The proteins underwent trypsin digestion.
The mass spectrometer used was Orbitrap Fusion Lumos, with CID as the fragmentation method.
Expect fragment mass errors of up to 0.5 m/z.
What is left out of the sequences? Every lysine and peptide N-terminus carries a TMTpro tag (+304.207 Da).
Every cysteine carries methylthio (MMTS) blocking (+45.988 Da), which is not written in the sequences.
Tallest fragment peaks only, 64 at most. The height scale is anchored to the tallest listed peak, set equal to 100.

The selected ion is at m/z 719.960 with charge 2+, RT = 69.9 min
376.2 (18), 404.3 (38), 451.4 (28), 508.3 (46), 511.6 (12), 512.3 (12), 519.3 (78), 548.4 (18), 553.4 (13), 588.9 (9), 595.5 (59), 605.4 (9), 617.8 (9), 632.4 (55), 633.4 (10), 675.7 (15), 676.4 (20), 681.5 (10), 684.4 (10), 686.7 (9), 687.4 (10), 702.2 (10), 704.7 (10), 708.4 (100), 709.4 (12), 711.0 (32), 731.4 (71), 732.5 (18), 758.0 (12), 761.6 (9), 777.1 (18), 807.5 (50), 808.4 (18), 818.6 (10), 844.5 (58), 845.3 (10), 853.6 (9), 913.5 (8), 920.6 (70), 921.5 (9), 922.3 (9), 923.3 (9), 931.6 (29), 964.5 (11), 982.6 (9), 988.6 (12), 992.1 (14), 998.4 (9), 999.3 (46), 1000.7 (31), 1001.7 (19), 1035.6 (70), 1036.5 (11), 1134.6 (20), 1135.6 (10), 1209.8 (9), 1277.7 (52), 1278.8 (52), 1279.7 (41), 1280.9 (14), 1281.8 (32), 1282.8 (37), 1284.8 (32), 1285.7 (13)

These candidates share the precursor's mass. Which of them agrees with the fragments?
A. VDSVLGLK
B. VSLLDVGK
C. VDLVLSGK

(C)
Matched ions (b and y): 7 for A, 6 for B and 14 for C.

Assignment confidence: 0.99
Peaks accounted for: y1 +K at 451.4; y2 +G at 508.3; y3 +S at 595.5; y4 +L at 708.4; y5 +V at 807.5; y6 +L at 920.6; y7 +D at 1035.6; b1 +V at 404.3; b2 +D at 519.3; b3 +L at 632.4; b4 +V at 731.4; b5 +L at 844.5; b6 +S at 931.6; b7 +G at 988.6; b6-H2O at 913.5; a1 at 376.2; precursor-H2O^2 at 711.0; b3 M+1 at 633.4; y4 M+1 at 709.4; b4 M+1 at 732.5; y5 M+1 at 808.4; y6 M+1 at 921.5; y7 M+1 at 1036.5